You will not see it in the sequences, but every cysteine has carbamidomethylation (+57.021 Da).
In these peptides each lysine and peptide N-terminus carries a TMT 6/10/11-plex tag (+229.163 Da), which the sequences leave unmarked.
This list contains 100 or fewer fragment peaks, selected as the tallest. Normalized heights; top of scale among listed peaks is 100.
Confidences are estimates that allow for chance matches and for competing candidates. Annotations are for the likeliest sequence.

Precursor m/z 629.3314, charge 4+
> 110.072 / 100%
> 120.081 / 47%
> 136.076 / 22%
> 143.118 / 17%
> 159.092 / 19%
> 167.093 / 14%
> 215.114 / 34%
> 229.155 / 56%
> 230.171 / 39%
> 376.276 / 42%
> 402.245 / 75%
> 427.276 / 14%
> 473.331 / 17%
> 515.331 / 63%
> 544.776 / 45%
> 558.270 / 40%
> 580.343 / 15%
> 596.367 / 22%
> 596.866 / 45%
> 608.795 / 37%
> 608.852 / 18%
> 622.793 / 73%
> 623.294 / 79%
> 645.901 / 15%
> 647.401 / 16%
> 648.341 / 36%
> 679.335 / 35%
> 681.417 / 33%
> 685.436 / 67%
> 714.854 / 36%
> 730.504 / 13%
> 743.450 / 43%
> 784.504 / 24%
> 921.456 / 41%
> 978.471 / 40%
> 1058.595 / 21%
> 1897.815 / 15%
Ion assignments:
402.245,y4
515.331,y5
685.436,y7
784.504,y8
648.341,b3
921.456,b5
978.471,b6
558.270,b7^2
622.793,b8^2
679.335,b9^2
714.854,b10^2
215.114,y2-NH3
110.072,imm H
159.092,imm W
230.171,intact tag
623.294,b8^2 iso1
Sequence: TMWLCGHELANSTVGILGLGR
ID confidence: 99%
PTMs: only the fixed ones
Elemental formula: C107[13C]4H181N30[15N]O31S2
Mass error: -4.8 ppm
Matched intensity: 59%
Cleavages seen: 11 of 20
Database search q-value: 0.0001
Species: Danio rerio
Observed mass: 2513.296 Da
Order taken from the database: T1-W3, L4-C5, N11-T13, G15-I16, G18-R21

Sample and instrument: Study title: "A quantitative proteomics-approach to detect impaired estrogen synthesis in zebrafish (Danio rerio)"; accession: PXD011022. Species of origin: Danio rerio. Experimental condition: material: liver; time: 21 days exposure. Protein digestion was performed with trypsin. Mass spectrometer used: Q Exactive.